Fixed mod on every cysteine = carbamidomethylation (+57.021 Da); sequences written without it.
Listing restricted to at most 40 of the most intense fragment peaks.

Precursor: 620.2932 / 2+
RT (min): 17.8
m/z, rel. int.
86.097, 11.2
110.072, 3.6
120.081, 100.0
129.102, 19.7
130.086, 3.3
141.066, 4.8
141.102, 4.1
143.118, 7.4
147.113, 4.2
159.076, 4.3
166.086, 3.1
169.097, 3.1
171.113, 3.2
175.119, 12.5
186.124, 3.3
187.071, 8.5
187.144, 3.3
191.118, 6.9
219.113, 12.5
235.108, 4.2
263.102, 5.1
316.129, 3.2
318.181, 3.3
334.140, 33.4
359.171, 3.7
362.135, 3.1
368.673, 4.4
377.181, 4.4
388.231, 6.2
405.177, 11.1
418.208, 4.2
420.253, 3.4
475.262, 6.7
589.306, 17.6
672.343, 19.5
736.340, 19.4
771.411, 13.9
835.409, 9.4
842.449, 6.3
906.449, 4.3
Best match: ADFAVM[+15.9949]NSGGVR, probability 0.99
Formula: C51H82N16O18S; Monoisotopic mass: 1238.5714 Da; Share of listed intensity explained: 82%; Backbone bonds with an ion: 8 of 11; Neutral mass: 1238.572 Da
Fragment assignments: 120.081 is Imm-F; 334.140 is b_3; 672.343 is y_7-CH4SO; 736.340 is y_7; 589.306 is y_6; 771.411 is y_8-CH4SO; 175.119 is y_1; 219.113 is int FA; 405.177 is b_4; 835.409 is y_8; 187.071 is b_2; 143.118 is int AV-CO; 191.118 is int FA-CO; 475.262 is y_5; 842.449 is y_9-CH4SO; 388.231 is y_4; 263.102 is int DF; 377.181 is a_4; 368.673 is y_7(2+); 906.449 is y_9; 159.076 is a_2; 235.108 is int DF-CO; 418.208 is y_8(2+); 318.181 is int FAV; 171.113 is int AV; 316.129 is b_3-H2O

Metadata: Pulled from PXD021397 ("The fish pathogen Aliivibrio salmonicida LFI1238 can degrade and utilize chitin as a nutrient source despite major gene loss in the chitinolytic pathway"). The sample comes from Aliivibrio salmonicida LFI1238. Recorded for this sample: strain: LFI1238; medium: minimal medium with 1% beta-chitin as sole carbon source; time: mid-exponential phase. Digestion enzyme: trypsin. Instrument: Q Exactive; fragmentation: HCD.